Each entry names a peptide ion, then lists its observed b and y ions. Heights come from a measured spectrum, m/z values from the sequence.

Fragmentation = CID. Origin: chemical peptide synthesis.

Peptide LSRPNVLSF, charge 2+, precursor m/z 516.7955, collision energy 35
166.086 ... 17 "y1"
201.123 ... 5 "b2"
253.118 ... 60 "y2"
334.198 ... 2 "b6(2+)"
357.224 ... 11 "b3"
366.202 ... 12 "y3"
390.740 ... 17 "b7(2+)"
416.737 ... 1 "y7(2+)"
434.256 ... 86 "b8(2+)"
568.320 ... 2 "b5"
667.389 ... 30 "b6"
676.366 ... 10 "y6"
780.473 ... 100 "b7"
832.468 ... 2 "y7"
867.505 ... 32 "b8"

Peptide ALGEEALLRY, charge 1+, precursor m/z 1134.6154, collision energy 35
338.182 ... 3 "y2"
371.193 ... 3 "b4"
451.266 ... 7 "y3"
500.235 ... 6 "b5"
564.350 ... 8 "y4"
571.272 ... 22 "b6"
635.388 ... 100 "y5"
684.356 ... 29 "b7"
764.430 ... 92 "y6"
797.440 ... 16 "b8"
893.473 ... 7 "y7"
950.494 ... 30 "y8"
953.541 ... 84 "b9"
1063.578 ... 6 "y9"

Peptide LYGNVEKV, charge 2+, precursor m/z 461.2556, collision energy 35
246.181 ... 6 "y2"
277.155 ... 23 "b2"
334.176 ... 2 "b3"
375.224 ... 7 "y3"
402.716 ... 3 "b7(2+)"
404.714 ... 4 "y7(2+)"
448.219 ... 2 "b4"
474.292 ... 3 "y4"
547.287 ... 4 "b5"
588.335 ... 3 "y5"
645.357 ... 100 "y6"
676.330 ... 6 "b6"
804.425 ... 7 "b7"
808.420 ... 12 "y7"

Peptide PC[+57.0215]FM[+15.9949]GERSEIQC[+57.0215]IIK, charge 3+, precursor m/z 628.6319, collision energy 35
258.091 ... 17 "b2"
405.159 ... 4 "b3"
447.683 ... 4 "b7(2+)"
452.252 ... 17 "y7(2+)"
533.312 ... 8 "y4"
552.195 ... 4 "b4"
555.721 ... 8 "b9(2+)"
573.819 ... 17 "y9(2+)"
612.263 ... 8 "b10(2+)"
666.851 ... 21 "y11(2+)"
676.292 ... 4 "b11(2+)"
740.368 ... 17 "y12(2+)"
756.307 ... 25 "b12(2+)"
774.454 ... 8 "y6"
812.849 ... 17 "b13(2+)"
813.903 ... 100 "y13(2+)"
869.391 ... 8 "b14(2+)"
894.360 ... 92 "b7"
1223.518 ... 4 "b10"